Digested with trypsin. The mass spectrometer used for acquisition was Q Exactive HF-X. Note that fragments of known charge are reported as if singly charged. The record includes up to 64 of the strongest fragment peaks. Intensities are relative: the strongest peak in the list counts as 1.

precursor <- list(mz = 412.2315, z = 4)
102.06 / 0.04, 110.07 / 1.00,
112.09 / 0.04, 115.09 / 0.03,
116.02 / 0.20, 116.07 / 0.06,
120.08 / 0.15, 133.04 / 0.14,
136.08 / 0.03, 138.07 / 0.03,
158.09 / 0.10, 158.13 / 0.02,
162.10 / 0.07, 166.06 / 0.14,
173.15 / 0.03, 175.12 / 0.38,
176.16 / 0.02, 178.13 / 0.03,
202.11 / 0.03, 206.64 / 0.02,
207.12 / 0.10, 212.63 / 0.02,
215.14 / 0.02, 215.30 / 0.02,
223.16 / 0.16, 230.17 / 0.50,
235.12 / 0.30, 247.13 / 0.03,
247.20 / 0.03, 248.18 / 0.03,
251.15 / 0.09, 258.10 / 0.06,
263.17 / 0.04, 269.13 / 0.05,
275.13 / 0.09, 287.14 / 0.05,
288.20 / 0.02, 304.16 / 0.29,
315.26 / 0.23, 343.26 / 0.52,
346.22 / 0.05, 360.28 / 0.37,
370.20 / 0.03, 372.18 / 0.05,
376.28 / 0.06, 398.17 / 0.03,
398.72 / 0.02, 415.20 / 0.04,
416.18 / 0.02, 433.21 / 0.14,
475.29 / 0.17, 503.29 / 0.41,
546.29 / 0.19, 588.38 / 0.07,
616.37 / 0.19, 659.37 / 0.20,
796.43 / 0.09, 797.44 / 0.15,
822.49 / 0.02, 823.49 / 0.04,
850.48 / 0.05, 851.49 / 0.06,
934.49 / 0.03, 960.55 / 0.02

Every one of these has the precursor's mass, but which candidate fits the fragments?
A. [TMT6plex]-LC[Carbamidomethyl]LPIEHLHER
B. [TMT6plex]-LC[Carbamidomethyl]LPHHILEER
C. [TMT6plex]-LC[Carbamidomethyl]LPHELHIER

B, peptide [TMT6plex]-LC[Carbamidomethyl]LPHHILEER. Matched b and y ions stand at 5 for A, 11 for B and 8 for C.

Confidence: confident, 99%
Assignments:
110.07,imm H
343.26,b1
230.17,whole tag
503.29,b2
175.12,y1
235.12,int PH
304.16,y2
315.26,a1
659.37,y5
546.29,y4
616.37,b3
475.29,a2
223.16,int HI-CO
133.04,imm C(cam)
433.21,y3
158.09,y1-NH3
207.12,int PH-CO
796.43,y6
251.15,int HI
275.13,int HH
588.38,a3
850.48,b5
372.18,int PHH
287.14,y2-NH3
112.09,imm R-NH3
415.20,y3-H2O
102.06,imm E
247.13,int HH-CO
822.49,a5
398.72,y6(2+)
416.18,y3-NH3